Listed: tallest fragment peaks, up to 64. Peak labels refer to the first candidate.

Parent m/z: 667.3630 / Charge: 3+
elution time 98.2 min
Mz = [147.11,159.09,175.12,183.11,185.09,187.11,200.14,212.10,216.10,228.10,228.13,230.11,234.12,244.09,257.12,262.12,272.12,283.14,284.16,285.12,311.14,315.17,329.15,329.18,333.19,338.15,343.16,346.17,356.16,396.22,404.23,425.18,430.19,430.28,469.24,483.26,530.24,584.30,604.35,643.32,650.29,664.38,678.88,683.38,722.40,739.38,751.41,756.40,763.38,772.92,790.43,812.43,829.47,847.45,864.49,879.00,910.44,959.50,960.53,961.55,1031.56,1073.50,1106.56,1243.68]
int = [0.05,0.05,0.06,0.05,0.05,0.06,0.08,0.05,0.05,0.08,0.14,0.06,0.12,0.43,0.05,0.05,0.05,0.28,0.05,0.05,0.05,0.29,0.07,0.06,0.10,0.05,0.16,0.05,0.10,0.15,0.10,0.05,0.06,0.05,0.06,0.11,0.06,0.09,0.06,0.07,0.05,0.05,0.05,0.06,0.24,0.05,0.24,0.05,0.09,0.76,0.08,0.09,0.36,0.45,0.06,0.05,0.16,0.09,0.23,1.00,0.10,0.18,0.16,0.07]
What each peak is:
| m/z | ion |
|---|---|
| 175.12 | y(1) |
| 430.28 | y(4) |
| 664.38 | y(6) |
| 751.41 | y(7) |
| 864.49 | y(8) |
| 961.55 | y(9) |
| 1243.68 | y(12) |
| 678.88 | y(13)²⁺ |
| 722.40 | y(14)²⁺ |
| 772.92 | y(15)²⁺ |
| 829.47 | y(16)²⁺ |
| 879.00 | y(17)²⁺ |
| 244.09 | b(3) |
| 343.16 | b(4) |
| 812.43 | b(17)-H2O²⁺ |
| 216.10 | a(3) |
| 315.17 | a(4) |
| 272.12 | internal-GDV |
| 283.14 | internal-N[-17.0265]GK |
| 396.22 | internal-LN[-17.0265]GK |
Leading candidate: AGDVITSLN[-17.0265]GKPISSFAALR [0.70] or anything else [0.30]

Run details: Protein cleavage by trypsin. The fragmentation method was HCD, and the measurements were made on Q Exactive HF.